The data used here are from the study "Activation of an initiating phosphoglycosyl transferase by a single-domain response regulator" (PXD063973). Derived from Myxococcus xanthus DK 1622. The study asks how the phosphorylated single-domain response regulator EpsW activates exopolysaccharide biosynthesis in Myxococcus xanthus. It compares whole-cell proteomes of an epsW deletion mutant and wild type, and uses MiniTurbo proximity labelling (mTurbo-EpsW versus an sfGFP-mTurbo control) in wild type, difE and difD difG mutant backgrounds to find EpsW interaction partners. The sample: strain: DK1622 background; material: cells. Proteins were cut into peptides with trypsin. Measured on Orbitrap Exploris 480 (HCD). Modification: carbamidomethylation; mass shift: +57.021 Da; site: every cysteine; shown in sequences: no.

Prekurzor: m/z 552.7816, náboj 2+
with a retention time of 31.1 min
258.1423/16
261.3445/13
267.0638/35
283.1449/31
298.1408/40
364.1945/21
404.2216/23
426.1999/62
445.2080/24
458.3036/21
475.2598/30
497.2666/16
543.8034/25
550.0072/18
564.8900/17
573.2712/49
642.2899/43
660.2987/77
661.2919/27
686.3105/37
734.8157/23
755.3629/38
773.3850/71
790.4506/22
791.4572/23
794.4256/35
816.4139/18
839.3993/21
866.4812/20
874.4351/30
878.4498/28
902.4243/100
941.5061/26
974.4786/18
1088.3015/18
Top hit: FPEAQSLEAL [98%]
Modified residues: none; Elemental formula: C50H77N11O17; Precursor error: -1.1 ppm; From protein: Peptidase family M22, nonpeptidase-like protein (MXAN_2559, Q1D995); Protein positions: 212-221; Precursor neutral mass: 1103.549 Da; Cleavage: one end was not made by the enzyme; Order not shown by the fragments: F1-A4, A9-L10
Explained peaks: {"445.2080": "b4", "573.2712": "b5", "660.2987": "b6", "773.3850": "b7", "902.4243": "b8", "642.2899": "b6-H2O", "874.4351": "a8", "298.1408": "PEA internal", "426.1999": "PEAQ internal"}